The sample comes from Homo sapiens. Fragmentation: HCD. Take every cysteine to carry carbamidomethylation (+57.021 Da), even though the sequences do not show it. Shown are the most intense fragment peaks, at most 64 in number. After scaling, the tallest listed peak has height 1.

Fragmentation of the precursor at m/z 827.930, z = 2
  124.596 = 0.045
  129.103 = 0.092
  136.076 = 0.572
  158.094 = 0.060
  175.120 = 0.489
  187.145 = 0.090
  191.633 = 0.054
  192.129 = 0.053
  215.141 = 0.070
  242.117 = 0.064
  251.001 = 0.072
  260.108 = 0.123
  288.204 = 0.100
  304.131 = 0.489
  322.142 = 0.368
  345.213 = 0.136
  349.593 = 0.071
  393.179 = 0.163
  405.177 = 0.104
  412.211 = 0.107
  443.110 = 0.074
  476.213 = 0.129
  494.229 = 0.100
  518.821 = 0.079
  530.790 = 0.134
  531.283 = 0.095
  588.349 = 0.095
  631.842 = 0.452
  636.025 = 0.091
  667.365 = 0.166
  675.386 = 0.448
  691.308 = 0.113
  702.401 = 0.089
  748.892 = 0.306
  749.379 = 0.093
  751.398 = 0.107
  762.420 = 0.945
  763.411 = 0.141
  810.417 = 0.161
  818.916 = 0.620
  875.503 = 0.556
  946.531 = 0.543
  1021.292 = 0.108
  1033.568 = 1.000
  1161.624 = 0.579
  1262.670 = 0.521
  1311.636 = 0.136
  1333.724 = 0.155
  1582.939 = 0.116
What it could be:
- GTYATQSALSSSRPTK, 0.99
Monoisotopic mass: 1653.8322 Da
Bond coverage: 11 of 15
Protein match: Coatomer subunit beta (COPB1, P53618)
Protein positions: 519-534
Organism: Homo sapiens
Neutral mass: 1653.845 Da
Order not shown by the fragments: G1-T2, S12-R13, P14-K16
What each peak is:
y1-H2O: 129.103
imm Y: 136.076
b3-H2O: 304.131
b3: 322.142
y3: 345.213
b4: 393.179
b5-H2O: 476.213
b5: 494.229
y5: 588.349
y12++: 631.842
y13++: 667.365
y6: 675.386
b7-H2O: 691.308
y14++: 748.892
y7: 762.420
precursor-H2O++: 818.916
y8: 875.503
y9: 946.531
y10: 1033.568
y11: 1161.624
y12: 1262.670
y13: 1333.724